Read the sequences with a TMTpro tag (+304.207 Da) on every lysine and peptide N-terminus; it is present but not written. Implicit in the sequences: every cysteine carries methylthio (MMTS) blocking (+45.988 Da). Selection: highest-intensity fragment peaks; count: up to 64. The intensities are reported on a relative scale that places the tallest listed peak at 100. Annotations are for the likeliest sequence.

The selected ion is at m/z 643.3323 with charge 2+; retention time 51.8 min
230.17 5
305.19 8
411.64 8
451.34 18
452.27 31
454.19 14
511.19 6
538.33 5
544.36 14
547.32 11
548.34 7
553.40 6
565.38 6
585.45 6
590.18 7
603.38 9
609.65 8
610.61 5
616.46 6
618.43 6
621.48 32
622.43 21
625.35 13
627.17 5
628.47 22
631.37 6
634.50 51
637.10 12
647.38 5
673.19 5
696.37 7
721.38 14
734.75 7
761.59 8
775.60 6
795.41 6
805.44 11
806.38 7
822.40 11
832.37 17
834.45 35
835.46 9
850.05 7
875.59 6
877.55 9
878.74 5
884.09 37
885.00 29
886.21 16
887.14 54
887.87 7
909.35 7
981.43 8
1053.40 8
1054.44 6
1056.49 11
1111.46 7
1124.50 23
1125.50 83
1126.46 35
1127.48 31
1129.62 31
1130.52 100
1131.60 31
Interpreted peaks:
565.38,y5
775.60,y7 +PI
832.37,y8 +G
454.19,b1 +C
511.19,b2 +G
721.38,b4 +PI
822.40,b5 +T
909.35,b6 +S
1111.46,b8 +TT
547.32,y5-H2O
590.18,b3-H2O
634.50,prec-H2O^2+
Putative IDs:
- CGPITSTTR [0.90]
Modifications: only the fixed ones
Calculated monoisotopic mass: 1284.6491 Da
Precursor error: +0.7 ppm
Share of listed intensity explained: 15%
Backbone bonds with an ion: 6 of 8
Neutral mass: 1284.650 Da
Residues whose order the peaks leave open: P3-I4

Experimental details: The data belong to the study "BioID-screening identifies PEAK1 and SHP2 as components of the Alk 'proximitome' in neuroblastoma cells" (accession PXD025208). In terms of species, the sample is from Homo sapiens. Recorded for this sample: strain: neuroblastoma cell line expressing inducible ALK-BirA*; material: cells; extract: streptavidin pull-down of biotinylated proteins. Digestion was done with trypsin. Recorded with CID fragmentation (instrument: Orbitrap Fusion Lumos). Fragment tolerance: 0.5 m/z.